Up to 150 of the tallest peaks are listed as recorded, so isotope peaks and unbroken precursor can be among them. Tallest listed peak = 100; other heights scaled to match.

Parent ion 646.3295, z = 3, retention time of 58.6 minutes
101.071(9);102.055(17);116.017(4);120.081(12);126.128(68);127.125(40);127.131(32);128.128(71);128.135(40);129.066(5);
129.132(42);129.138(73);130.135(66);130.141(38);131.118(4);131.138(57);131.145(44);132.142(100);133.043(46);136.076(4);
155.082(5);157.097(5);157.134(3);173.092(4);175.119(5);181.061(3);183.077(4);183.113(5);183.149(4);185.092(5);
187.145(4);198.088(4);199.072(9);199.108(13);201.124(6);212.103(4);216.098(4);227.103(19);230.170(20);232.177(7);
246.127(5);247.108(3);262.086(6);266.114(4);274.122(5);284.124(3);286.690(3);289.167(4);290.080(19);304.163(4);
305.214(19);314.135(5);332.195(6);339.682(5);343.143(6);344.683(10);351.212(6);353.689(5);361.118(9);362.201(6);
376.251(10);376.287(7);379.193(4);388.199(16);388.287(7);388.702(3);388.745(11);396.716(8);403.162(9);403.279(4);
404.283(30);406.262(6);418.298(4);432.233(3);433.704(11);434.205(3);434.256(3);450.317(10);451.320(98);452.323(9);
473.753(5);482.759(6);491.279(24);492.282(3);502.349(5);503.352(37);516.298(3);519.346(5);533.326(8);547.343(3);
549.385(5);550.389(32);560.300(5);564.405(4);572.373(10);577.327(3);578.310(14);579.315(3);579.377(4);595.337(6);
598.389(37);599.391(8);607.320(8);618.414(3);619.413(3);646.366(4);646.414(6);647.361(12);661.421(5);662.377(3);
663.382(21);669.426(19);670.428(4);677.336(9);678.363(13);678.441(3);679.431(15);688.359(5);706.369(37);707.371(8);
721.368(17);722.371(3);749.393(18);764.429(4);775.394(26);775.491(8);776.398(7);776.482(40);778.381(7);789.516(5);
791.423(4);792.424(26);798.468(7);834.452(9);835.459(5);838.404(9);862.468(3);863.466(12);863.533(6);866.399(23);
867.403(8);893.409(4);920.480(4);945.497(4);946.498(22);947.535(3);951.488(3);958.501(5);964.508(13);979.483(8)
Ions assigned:
- 101.07: imm. Q
- 102.06: imm. E
- 120.08: imm. F
- 126.13: tag reporter
- 127.13: tag reporter
- 127.13: tag reporter
- 128.13: tag reporter
- 128.14: tag reporter
- 129.13: tag reporter
- 129.14: tag reporter
- 130.14: tag reporter
- 130.14: tag reporter
- 131.14: tag reporter
- 131.15: tag reporter
- 132.14: tag reporter
- 133.04: imm. C(cam)
- 305.21: tag ion
- 361.12: int. C(+57.02)EA
- 376.25: b1
- 403.16: int. LC(+57.02)E
- 451.32: y1
- 452.32: y1+i
- 491.28: b2
- 492.28: b2+i
- 560.30: b3-H2O
- 578.31: b3
- 579.32: b3+i
- 598.39: y2
- 599.39: y2+i
- 669.43: y3
- 670.43: y3+i
- 688.36: b4-H2O
- 706.37: b4
- 707.37: b4+i
- 798.47: y4
- 838.40: a5
- 866.40: b5
- 867.40: b5+i
- 951.49: a6
- 958.50: y5
- 979.48: b6
Proposed peptide: (+304.21)-ADSQC(+57.02)LC(+57.02)EAFK(+304.21)
Match confidence: confident
Other possibilities: none close
Modifications: a TMTpro tag on the N-terminus, carbamidomethylation on C5, carbamidomethylation on C7 and a TMTpro tag on K11
Molecular formula: C70[13C]14H135N17[15N]4O26S2
Calculated monoisotopic mass: 1935.9680 Da
Error: -0.7 ppm
Share of listed intensity explained: 57%
Observed mass: 1935.967 Da
Residues whose order the peaks leave open: none

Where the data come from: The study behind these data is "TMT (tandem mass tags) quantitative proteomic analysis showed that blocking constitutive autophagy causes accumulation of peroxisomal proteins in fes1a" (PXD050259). The origin of the sample is Arabidopsis thaliana. Experimental condition: material: seedlings; medium: MS solid medium. The digest was prepared with trypsin. Instrument: Q Exactive HF; fragmentation: HCD.